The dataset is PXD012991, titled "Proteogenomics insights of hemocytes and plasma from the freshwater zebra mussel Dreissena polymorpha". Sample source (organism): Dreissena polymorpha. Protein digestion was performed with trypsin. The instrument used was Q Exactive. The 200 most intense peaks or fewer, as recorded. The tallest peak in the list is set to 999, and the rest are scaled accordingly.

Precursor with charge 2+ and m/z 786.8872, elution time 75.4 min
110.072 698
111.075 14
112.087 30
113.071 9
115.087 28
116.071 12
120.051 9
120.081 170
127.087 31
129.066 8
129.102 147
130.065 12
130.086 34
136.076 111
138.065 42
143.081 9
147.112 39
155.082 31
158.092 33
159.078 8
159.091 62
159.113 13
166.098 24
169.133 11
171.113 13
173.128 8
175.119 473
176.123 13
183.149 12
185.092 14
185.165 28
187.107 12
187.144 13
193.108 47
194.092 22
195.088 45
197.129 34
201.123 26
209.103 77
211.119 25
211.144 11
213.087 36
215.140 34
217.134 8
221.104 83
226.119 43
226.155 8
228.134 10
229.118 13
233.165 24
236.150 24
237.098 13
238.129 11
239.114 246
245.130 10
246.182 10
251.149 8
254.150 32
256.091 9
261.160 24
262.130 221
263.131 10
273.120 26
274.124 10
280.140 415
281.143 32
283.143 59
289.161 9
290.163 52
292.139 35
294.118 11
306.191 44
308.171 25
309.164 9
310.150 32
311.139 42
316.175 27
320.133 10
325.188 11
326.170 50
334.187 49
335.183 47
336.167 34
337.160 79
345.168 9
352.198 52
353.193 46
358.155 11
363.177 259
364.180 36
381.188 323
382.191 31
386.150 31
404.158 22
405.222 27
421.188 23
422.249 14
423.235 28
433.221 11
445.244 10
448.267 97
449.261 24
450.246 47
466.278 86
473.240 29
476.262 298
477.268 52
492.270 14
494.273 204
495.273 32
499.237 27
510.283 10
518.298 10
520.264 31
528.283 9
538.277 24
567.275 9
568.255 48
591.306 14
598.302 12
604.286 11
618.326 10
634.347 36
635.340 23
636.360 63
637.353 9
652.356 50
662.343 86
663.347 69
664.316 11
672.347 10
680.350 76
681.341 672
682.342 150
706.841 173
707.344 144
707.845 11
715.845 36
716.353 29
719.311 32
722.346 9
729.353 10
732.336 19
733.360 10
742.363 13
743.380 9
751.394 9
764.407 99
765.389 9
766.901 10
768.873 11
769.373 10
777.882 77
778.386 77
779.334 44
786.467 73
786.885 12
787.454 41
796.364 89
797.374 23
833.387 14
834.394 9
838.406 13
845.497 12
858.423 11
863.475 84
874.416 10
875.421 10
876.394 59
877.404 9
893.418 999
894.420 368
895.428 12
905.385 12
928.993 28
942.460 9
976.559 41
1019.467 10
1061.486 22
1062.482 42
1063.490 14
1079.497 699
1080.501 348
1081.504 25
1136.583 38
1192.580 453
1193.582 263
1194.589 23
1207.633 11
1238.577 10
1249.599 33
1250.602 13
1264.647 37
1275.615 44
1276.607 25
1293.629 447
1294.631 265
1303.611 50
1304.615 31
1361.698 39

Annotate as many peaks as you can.
175.12 y1, 421.19 y3, 568.26 y4, 681.34 y5, 796.36 y6, 893.42 y7, 1079.50 y8, 1192.58 y9, 1293.63 y10, 715.85 y11++, 143.08 b2, 280.14 b3, 381.19 b4, 494.27 b5, 680.35 b6, 158.09 y1-NH3, 273.12 y2-NH3, 404.16 y3-NH3, 664.32 y5-NH3, 779.33 y6-NH3, 876.39 y7-NH3, 1061.49 y8-H2O, 1275.62 y10-H2O, 706.84 y11-H2O++, 742.36 y12-H2O++, 262.13 b3-H2O, 363.18 b4-H2O, 476.26 b5-H2O, 662.34 b6-H2O, 874.42 b8-H2O, 115.09 a2, 353.19 a4, 466.28 a5, 652.36 a6, 777.88 parent-H2O++, 786.89 parent++, 185.09 internal PD-CO, 187.14 internal TL-CO, 197.13 internal TL-H2O, 201.12 internal DL-CO, 209.10 internal AH, 211.12 internal HT-CO, 213.09 internal PD, 215.14 internal TL, 221.10 internal HT-H2O, 229.12 internal DL, 233.17 internal LF-CO, 239.11 internal HT, 261.16 internal LF, 292.14 internal AHT-H2O, 310.15 internal AHT, 326.17 internal PDL, 334.19 internal HTL-H2O, 352.20 internal HTL, 423.24 internal AHTL, 473.24 internal PDLF, 538.28 internal HTLW, 719.31 internal PDLFMD, 110.07 imm. H, 112.09 imm. R-NH3, 120.08 imm. F, 159.09 imm. W, 111.08 imm. H isotope, 176.12 y1 isotope, 263.13 b3-H2O isotope, 274.12 y2-NH3 isotope, 281.14 b3 isotope, 364.18 b4-H2O isotope, 382.19 b4 isotope, 477.27 b5-H2O isotope, 495.27 b5 isotope, 663.35 b6-H2O isotope, 682.34 y5 isotope, 707.34 y11-H2O++ isotope, 707.85 y11-H2O++ 2nd isotope, 716.35 y11++ isotope, 778.39 parent-H2O++ isotope, 797.37 y6 isotope, 875.42 b8-H2O isotope, 877.40 y7-NH3 isotope, 894.42 y7 isotope, 895.43 y7 2nd isotope, 1080.50 y8 isotope, 1081.50 y8 2nd isotope, 1193.58 y9 isotope, 1194.59 y9 2nd isotope, 1276.61 y10-H2O isotope, 1294.63 y10 isotope

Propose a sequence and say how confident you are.
AAHTLWPDLFMDR, 0.99

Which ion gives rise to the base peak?
The peak at m/z 893.418 is the ion y7, which here means the last 7 residues (PDLFMDR), charge 1+.

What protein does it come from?
Cystatin (DPMN_056876, A0A9D4CTD3), residues 5 to 17.

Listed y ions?
y1, y3, y4, y5, y6, y7, y8, y9, y10 and y11.